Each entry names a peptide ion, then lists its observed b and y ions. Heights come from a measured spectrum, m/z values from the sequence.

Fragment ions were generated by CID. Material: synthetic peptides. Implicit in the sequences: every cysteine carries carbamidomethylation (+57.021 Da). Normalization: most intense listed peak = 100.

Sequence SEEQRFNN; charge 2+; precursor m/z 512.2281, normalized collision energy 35
217.082	74	b2
247.104	12	y2
275.640	5	y4++
315.646	3	b5++
339.670	13	y5++
346.124	26	b3
389.180	4	b6++
394.172	25	y3
404.191	17	y6++
446.201	77	b7++
468.712	17	y7++
474.183	28	b4
550.273	45	y4
630.284	70	b5
678.332	28	y5
777.353	33	b6
807.374	100	y6
891.396	38	b7
936.417	2	y7

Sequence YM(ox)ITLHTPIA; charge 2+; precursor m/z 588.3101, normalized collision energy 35
300.192	9	y3
311.106	14	b2
401.239	7	y4
424.190	9	b3
433.261	1	y8++
438.718	6	b7++
487.244	19	b8++
506.778	1	y9++
525.238	6	b4
538.298	8	y5
543.786	100	b9++
638.322	2	b5
651.382	4	y6
752.430	15	y7
775.381	8	b6
865.514	34	y8
876.428	19	b7
973.481	4	b8
1086.565	1	b9

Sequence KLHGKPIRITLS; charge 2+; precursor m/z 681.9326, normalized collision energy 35
242.186	3	b2
379.245	11	b3
436.267	7	b4
464.303	2	y8++
465.803	3	b8++
492.814	3	y9++
522.345	6	b9++
561.343	100	y10++
564.362	29	b5
572.869	16	b10++
589.367	7	y5
617.885	40	y11++
629.411	78	b11++
661.414	4	b6
702.451	2	y6
774.498	3	b7
799.504	85	y7
927.599	15	y8
930.600	2	b8
984.620	44	y9
1043.684	2	b9
1121.679	12	y10
1234.763	7	y11

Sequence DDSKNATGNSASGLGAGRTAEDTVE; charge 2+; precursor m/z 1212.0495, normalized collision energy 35
560.231	2	b5
631.268	2	b6
723.826	5	b16++
732.316	1	b7
830.388	1	b18++
903.380	2	b9
916.430	2	b20++
920.432	2	y8
977.453	10	y9
980.951	6	b21++
989.459	3	y21++
990.412	1	b10
1038.465	26	b22++
1048.491	5	y10
1053.506	4	y22++
1061.449	3	b11
1088.989	7	b23++
1097.023	100	y23++
1105.512	18	y11
1138.523	20	b24++
1148.481	4	b12
1154.536	28	y24++
1218.596	1	y12
1275.618	10	y13
1318.587	3	b14
1362.650	12	y14
1375.608	1	b15
1433.687	7	y15
1446.646	3	b16
1520.719	9	y16
1634.762	3	y17
1659.768	2	b18
1691.783	11	y18
1792.831	8	y19
1863.868	5	y20
1960.896	1	b21
1977.911	5	y21

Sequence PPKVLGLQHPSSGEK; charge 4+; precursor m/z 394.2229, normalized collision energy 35
147.113	6	y1
254.124	18	y5++
268.184	8	b5++
296.694	1	b6++
302.650	100	y6++
323.208	3	b3
324.199	11	b9+++
328.170	1	y9+++
333.177	1	y3
353.237	2	b7++
371.180	2	y7++
385.561	14	b11+++
417.266	3	b8++
420.209	8	y4
422.276	2	b4
433.579	2	b13+++
435.209	2	y8++
460.593	2	y13+++
476.593	15	b14+++
485.795	91	b9++
491.751	5	y9++
492.944	56	y14+++
507.241	10	y5
520.262	30	y10++
535.360	2	b5
576.804	5	y11++
577.838	2	b11++
592.382	1	b6
604.294	13	y6
621.354	1	b12++
626.338	9	y12++
649.864	10	b13++
690.386	1	y13++
741.353	2	y7
833.524	2	b8

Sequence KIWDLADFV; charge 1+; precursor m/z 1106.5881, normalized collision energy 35
428.266	7	b3
543.293	21	b4
564.303	2	y5
656.377	13	b5
727.414	29	b6
842.441	80	b7
865.409	8	y7
978.493	1	y8
989.509	100	b8

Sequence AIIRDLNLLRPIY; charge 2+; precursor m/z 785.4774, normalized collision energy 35
392.218	18	y3
454.314	14	b4
455.279	4	b8++
511.821	5	b9++
548.319	23	y4
558.824	1	y9++
569.341	51	b5
589.872	100	b10++
636.875	8	y10++
638.398	8	b11++
661.403	23	y5
682.425	16	b6
693.417	11	y11++
694.940	40	b12++
749.959	7	y12++
774.487	10	y6
796.468	15	b7
888.530	18	y7
909.552	23	b8
1001.614	70	y8
1022.636	37	b9
1116.641	41	y9
1178.737	4	b10

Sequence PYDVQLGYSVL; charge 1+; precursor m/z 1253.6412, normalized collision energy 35
376.150	32	b3
475.219	24	b4
603.277	47	b5
651.371	11	y6
716.361	55	b6
773.383	34	b7
779.430	23	y7
878.498	3	y8
936.446	100	b8
993.525	4	y9
1023.478	58	b9
1122.547	69	b10

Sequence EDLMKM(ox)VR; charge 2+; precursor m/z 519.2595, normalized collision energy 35
175.119	11	y1
245.077	15	b2
274.187	9	y2
275.163	6	y4++
340.683	19	y5++
358.161	21	b3
382.669	2	b6++
397.225	100	y6++
421.223	32	y3
432.204	4	b7++
454.738	49	y7++
489.201	30	b4
549.318	53	y4
617.296	6	b5
680.358	42	y5
764.332	4	b6
793.442	11	y6
863.400	8	b7
908.469	4	y7